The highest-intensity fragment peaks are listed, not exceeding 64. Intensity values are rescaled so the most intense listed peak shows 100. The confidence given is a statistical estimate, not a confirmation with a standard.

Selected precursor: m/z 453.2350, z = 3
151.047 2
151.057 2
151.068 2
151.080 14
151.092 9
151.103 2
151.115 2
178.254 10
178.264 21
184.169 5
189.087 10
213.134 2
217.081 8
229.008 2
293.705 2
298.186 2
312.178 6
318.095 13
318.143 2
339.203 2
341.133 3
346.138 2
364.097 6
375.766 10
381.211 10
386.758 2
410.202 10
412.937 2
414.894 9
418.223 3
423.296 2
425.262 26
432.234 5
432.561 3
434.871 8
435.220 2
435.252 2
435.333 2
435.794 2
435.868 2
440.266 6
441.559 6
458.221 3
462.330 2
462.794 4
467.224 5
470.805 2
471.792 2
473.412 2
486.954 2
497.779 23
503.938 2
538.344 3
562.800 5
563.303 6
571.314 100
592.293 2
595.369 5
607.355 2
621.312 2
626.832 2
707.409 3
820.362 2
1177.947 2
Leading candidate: DTFDRQGILHR (prob. 0.99)
Modified residues: none
Elemental formula: C58H92N20O18
Bonds covered: 10 of 10
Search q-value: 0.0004
Protein match: Carbohydrate sulfotransferase 8 (CHST8, Q9H2A9)
Location: 237-247
Taxon: Homo sapiens
Ion assignments: 571.314 (y9²⁺), 425.262 (y3), 497.779 (y8²⁺), 381.211 (y9³⁺), 189.087 (a2), 414.894 (y10³⁺), 217.081 (b2), 312.178 (y2), 440.266 (y7²⁺), 563.303 (y9-NH3²⁺ iso1), 595.369 (y5), 562.800 (y9-NH3²⁺), 467.224 (b8²⁺), 538.344 (y4), 458.221 (b8-H2O²⁺), 346.138 (b3-H2O), 820.362 (b7), 298.186 (y5²⁺), 318.143 (b5²⁺), 592.293 (b10²⁺), 213.134 (y3²⁺)

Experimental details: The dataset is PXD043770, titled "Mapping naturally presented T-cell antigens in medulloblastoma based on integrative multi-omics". Taxon: Homo sapiens. The sample: material: brain tumor tissue; clinical group: medulloblastoma; extract: HLA class I immunoprecipitation (W6/32). Take into account that no protease digestion was applied to these peptides. Instrument used: Orbitrap Fusion Lumos. Fragmentation used: CID.